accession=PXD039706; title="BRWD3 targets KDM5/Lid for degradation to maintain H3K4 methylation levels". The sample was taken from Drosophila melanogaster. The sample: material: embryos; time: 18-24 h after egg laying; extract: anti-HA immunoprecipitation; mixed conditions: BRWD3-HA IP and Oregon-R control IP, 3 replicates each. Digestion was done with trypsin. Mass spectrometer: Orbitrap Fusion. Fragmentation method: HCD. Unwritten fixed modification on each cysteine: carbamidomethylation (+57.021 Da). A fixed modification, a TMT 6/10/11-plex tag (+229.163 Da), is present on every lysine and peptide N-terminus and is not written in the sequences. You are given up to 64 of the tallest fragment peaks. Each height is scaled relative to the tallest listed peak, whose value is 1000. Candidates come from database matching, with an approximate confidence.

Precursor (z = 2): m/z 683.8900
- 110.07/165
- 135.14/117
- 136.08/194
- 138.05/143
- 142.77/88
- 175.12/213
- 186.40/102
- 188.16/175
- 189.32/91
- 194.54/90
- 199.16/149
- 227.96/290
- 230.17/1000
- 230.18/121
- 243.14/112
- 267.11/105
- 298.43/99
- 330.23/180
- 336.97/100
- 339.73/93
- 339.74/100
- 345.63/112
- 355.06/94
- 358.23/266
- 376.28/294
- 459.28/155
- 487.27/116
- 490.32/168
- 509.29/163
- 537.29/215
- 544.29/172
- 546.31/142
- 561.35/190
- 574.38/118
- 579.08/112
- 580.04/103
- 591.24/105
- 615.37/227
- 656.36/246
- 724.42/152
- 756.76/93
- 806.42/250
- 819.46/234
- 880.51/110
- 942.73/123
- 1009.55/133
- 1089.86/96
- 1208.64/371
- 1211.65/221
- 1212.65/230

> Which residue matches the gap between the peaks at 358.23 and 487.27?
A gap of 129.04 fits glutamate (E), residue mass 129.04.

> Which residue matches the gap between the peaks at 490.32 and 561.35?
A difference of 71.03 is observed; it matches alanine (A), residue mass 71.04.

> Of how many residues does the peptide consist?
It has 9 residues.

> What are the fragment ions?
| m/z | ion |
|---|---|
| 136.08 | immonium Y |
| 230.17 | intact tag |
| 330.23 | a1 |
| 358.23 | b1 |
| 376.28 | y1 |
| 459.28 | a2 |
| 487.27 | b2 |
| 490.32 | y3 |
| 544.29 | b3 |
| 561.35 | y4 |
| 724.42 | y5 |
| 806.42 | b5 |
| 880.51 | y7 |
| 1009.55 | y8 |

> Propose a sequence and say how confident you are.
QEGVYAGGK
Estimated confidence: 0.99